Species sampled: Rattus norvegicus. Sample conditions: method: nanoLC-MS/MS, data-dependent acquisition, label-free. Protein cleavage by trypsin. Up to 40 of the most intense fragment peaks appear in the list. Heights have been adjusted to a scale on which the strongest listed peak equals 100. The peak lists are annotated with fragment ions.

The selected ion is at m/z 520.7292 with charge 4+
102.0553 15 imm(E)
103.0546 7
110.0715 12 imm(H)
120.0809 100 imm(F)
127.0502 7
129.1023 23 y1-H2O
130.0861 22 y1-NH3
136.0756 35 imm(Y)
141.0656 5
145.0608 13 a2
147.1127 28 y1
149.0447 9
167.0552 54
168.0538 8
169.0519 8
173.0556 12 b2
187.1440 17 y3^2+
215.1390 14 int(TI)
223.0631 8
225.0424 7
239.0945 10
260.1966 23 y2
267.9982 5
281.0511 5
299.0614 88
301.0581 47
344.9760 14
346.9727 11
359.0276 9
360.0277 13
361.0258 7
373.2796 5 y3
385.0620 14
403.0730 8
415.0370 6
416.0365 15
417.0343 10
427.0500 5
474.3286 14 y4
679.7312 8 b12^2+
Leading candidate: DGEYFVEHDGGNTFTILK plus a calcium ion in place of two protons (+37.947 Da), site not determined, 0.40
Observed mass: 2078.888 Da